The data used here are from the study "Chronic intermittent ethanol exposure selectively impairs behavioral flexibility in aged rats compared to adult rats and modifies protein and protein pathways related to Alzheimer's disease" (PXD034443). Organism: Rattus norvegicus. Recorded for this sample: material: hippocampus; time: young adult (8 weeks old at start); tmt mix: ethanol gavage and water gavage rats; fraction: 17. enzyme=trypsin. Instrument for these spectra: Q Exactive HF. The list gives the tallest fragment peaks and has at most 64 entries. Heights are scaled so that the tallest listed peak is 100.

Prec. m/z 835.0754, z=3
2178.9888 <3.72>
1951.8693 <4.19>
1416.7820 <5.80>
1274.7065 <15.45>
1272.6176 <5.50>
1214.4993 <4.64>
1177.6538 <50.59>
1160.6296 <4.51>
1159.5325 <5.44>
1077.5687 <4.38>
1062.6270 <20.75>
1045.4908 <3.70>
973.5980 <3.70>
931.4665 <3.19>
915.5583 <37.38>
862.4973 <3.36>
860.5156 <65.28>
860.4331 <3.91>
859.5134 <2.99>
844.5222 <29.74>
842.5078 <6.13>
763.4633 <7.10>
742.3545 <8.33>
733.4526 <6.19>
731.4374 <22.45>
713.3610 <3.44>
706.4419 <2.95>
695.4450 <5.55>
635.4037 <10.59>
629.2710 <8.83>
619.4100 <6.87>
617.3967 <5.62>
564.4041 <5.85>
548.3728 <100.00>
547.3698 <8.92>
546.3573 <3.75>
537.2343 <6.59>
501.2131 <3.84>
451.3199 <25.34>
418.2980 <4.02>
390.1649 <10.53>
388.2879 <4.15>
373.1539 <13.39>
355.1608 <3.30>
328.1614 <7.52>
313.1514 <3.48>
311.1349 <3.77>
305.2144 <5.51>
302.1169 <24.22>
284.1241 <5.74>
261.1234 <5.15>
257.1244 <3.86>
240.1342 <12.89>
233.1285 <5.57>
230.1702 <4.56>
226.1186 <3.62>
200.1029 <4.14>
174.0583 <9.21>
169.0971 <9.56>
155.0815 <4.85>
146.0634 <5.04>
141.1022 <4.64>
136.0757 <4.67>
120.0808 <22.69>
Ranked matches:
- [Acetyl]-MQAQQLPYEFFSEENAPK[TMTpro] (prob. 99%)
Mods: acetylation on the N-terminus and a TMTpro tag on K18 | Calculated monoisotopic mass: 2502.2062 Da | Mass error: -0.7 ppm | Bond coverage: 11 of 17 | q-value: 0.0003 | From protein: Son of sevenless homolog 1 (Drosophila) (Sos1, A6H9Q3) | Protein's organism: Rattus norvegicus | Observed mass: 2502.204 Da | Order taken from the database: P7-E13
Peak identities: y2+ 548.3728, y1+ 451.3199, b2+ 302.1169, F immonium 120.0808, b3+ 373.1539, internal PYE 390.1649, b1+ 174.0583, b5+ 629.2710, b6+ 742.3545, internal QAQ 328.1614, y3+ 619.4100, internal PYEF 537.2343, y4+ 733.4526, intact tag 305.2144, a1+ 146.0634, Y immonium 136.0757, b4+ 501.2131, y5+ 862.4973